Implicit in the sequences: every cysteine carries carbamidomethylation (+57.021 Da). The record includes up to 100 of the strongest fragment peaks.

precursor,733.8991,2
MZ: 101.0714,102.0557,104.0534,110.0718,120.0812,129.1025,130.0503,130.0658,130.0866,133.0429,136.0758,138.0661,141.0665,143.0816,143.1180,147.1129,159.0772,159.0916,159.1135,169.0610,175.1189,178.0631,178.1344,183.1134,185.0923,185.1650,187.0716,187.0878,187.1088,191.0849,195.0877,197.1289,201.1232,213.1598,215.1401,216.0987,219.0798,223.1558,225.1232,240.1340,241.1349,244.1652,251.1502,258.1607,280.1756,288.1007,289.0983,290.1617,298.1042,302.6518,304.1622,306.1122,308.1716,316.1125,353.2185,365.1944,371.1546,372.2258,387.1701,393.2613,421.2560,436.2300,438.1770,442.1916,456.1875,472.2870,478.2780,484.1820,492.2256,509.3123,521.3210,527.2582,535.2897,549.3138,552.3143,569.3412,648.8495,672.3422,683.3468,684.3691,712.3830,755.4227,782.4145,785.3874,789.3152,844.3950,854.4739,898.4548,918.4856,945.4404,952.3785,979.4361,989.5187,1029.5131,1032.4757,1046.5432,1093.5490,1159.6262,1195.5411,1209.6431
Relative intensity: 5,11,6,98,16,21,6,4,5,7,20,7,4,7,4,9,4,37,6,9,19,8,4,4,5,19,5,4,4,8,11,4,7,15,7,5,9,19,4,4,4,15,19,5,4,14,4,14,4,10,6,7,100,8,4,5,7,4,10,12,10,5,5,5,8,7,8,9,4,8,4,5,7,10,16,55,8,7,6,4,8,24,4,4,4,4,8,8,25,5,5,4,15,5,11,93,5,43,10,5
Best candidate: LGHLGAYWPPSLR
Confidence: high, 99%
Could also be: none
Matched intensity: 61%
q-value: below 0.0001
From protein: Expressed conserved protein (EmuJ_000412500, A0A068Y422)
Taxon: Echinococcus multilocularis
Neutral mass: 1465.784 Da
Order taken from the database: L1-G2, P10-L12
Peak labels: 308.1716 b3, 110.0718 imm. H, 1046.5432 y9, 569.3412 y5, 1159.6262 y10, 159.0916 imm. W, 918.4856 y7, 755.4227 y6, 136.0758 imm. Y, 175.1189 y1, 251.1502 internal HL, 223.1558 internal HL-CO, 552.3143 y5-NH3, 989.5187 y8, 290.1617 b3-H2O, 393.2613 a4, 195.0877 internal GH, 549.3138 b6, 421.2560 b4, 712.3830 b7, 648.8495 y11 2+, 478.2780 b5, 898.4548 b8, 201.1232 internal SL, 472.2870 y4, 1029.5131 y9-NH3, 365.1944 internal GHLG, 185.0923 internal PS, 280.1756 a3, 521.3210 a6, 143.1180 a2, 183.1134 internal SL-H2O

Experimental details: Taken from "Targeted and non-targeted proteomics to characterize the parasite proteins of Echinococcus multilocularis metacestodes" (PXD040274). The specimen is from Echinococcus multilocularis. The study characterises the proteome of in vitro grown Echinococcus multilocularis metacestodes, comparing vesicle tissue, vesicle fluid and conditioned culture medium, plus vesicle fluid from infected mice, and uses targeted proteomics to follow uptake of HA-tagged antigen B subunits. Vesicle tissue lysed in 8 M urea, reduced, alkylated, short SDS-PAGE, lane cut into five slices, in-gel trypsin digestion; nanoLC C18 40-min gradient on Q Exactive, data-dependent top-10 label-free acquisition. Sample conditions: material: metacestode vesicle tissue; method: nanoLC C18, Q Exactive, data-dependent label-free. Enzymatic digestion was performed using trypsin. MS/MS fragmentation: HCD.